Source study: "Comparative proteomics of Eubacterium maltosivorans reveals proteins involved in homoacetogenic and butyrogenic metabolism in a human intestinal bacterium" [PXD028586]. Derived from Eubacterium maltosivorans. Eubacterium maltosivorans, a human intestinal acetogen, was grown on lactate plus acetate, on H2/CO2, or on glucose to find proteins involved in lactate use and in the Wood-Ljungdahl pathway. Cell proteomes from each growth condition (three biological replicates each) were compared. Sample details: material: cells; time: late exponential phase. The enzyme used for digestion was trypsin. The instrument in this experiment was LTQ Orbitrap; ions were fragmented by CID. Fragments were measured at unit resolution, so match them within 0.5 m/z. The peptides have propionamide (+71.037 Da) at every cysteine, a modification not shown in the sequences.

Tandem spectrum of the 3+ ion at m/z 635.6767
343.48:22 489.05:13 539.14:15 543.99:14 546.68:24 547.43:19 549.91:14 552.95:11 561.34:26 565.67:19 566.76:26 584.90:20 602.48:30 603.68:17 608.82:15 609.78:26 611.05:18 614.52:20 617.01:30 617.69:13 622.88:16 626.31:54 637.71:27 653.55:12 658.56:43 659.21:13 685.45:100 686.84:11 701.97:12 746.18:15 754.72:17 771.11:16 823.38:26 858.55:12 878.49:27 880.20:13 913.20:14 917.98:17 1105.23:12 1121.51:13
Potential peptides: {"MQDKYLNEVVPALKEK": 0.90}
Formula: C85H141N21O26S; Explained intensity: 28%; Protein: Large ribosomal subunit protein uL5 (rplE, A0A4P9C8B4); Position in protein: 4-19; Protein's organism: Eubacterium maltosivorans; Measured neutral mass: 1904.008 Da; Stretches of unproven order: M1-Q2, D3-K4, Y5-V9, A12-E15
Explained peaks: y6 at 685.45, y14(2+) at 823.38, b9(2+) at 561.34, y6(2+) at 343.48, b10(2+) at 611.05, b11(2+) at 659.21, b9 at 1121.51, b15(2+) at 880.20, y12(2+) at 701.97